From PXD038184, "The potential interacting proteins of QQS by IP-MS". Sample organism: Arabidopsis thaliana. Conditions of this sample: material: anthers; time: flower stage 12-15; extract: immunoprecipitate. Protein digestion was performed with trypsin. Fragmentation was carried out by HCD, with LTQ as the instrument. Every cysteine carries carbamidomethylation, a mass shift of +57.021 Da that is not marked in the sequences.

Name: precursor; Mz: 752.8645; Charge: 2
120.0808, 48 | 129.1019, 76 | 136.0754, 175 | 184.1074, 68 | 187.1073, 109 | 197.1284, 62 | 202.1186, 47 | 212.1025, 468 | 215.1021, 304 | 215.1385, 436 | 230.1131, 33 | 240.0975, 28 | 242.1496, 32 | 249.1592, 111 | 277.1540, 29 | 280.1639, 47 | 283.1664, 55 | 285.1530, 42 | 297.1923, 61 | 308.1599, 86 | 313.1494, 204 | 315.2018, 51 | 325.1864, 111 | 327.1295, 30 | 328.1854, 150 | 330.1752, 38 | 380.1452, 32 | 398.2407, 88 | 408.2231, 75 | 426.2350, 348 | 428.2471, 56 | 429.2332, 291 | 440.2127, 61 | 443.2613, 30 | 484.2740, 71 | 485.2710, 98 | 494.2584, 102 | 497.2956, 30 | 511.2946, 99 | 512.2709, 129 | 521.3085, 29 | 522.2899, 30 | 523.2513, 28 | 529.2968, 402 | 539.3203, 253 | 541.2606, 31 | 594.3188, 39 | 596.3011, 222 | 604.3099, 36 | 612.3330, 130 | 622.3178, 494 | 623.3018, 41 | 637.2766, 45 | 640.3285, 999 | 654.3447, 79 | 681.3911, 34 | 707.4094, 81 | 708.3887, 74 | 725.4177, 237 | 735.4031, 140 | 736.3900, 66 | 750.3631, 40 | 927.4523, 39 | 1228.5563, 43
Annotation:
637.2766 → y5
750.3631 → y6
1228.5563 → y10
277.1540 → b2
129.1019 → y1-H2O
249.1592 → a2
136.0754 → immonium Y
Leading candidate: YITDYVICLGCK
Probability correct: 90%
Alternatives: none
Molecular formula: C67H105N15O20S2
Bond coverage: 3 of 11